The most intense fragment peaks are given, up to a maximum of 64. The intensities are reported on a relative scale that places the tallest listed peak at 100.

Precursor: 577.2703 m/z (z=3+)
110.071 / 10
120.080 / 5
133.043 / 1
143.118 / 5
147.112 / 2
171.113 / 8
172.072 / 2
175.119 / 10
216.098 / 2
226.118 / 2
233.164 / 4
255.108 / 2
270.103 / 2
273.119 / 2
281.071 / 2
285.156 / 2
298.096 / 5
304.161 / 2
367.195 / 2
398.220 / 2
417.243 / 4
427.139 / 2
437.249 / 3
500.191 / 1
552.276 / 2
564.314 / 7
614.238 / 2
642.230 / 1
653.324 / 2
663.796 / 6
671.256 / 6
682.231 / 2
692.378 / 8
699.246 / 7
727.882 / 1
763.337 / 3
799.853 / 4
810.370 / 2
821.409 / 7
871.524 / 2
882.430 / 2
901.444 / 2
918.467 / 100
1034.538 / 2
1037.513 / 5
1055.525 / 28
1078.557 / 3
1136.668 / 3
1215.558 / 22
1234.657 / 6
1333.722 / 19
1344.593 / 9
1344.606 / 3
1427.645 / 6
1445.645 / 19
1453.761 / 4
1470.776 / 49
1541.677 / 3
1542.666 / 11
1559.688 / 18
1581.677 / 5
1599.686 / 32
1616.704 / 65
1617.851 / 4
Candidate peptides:
1. LGNTEC(cam)HPEQFLER (confidence 99%)
Modifications: carbamidomethylation on C6
Calculated mass: 1728.7890 Da
Precursor error: +0.1 ppm
Explained intensity: 73%
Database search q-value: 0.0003
Observed mass: 1728.789 Da
Residues whose order the peaks leave open: none
Peak annotations: y7 918.467; y13 1616.704; y13-NH3 1599.686; y8 1055.525; y9 1215.558; y11 1445.645; y12 1559.688; y12-NH3 1542.666; y1 175.119; Imm-H 110.071; y5 692.378; b2 171.113; y4 564.314; y6 821.409; y11-H2O 1427.645; y10-H2O(2+) 663.796; Imm-F 120.080; a2 143.118; y8-H2O 1037.513; internal C(cam)H 298.096; y3 417.243; y13-H2O(2+) 799.853; y12-H2O 1541.677; y10 1344.606; internal EC(cam)H 427.139; internal C(cam)H-CO 270.103; internal GNT 273.119; y2 304.161; internal NT 216.098; internal GN 172.072; b3 285.156; y7-NH3 901.444; internal GNT-H2O 255.108; Imm-C(cam) 133.043

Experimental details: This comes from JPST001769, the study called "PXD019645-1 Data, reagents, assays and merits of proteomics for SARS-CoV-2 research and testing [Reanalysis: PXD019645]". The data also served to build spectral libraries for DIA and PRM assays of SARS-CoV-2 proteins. Digestion enzyme: trypsin. These spectra were measured on Orbitrap Fusion Lumos.